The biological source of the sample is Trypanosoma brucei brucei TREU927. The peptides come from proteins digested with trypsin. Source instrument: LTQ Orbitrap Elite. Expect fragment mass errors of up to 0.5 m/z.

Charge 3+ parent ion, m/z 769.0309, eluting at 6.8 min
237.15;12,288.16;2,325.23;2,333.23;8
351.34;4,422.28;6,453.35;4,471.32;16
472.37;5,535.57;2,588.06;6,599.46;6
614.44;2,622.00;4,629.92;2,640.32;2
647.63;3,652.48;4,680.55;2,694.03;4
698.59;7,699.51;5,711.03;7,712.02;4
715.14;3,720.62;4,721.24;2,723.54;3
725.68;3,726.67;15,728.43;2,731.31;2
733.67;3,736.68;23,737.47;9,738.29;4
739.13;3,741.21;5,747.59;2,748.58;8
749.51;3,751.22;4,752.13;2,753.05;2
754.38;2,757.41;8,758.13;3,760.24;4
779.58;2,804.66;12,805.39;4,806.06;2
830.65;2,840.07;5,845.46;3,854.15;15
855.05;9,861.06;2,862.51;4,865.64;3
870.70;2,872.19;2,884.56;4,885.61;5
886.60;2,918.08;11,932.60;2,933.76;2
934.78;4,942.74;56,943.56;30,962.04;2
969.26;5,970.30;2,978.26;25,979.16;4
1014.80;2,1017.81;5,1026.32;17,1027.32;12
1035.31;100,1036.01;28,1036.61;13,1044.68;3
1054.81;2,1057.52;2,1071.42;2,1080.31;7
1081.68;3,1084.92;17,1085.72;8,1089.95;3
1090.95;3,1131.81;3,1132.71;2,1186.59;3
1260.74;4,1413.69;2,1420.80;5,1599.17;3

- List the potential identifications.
  HVNAPGATHC[Carbamidomethyl]ESC[Carbamidomethyl]GEVKPNLK
Confidence: 99%

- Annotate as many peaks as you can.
  237.15  b2+
333.23  b3-H2O+
351.34  b3+
422.28  b4+
453.35  y4-H2O+
471.32  y4+
472.37  y4+ M+1
588.06  b11++
599.46  y5+
680.55  y6-H2O+
698.59  y6+
711.03  y12++
748.58  b8+
749.51  b8+ M+1
779.58  y13++
804.66  b15++
854.15  b16++
865.64  y15++
884.56  y8+
918.08  b17++
942.74  y17++
978.26  y18++
1026.32  y19-H2O++
1035.31  y19++
1044.68  y9+
1080.31  b20++
1084.92  y20++
1131.81  y10+
1132.71  y10+ M+1
1260.74  y11+
1420.80  y12+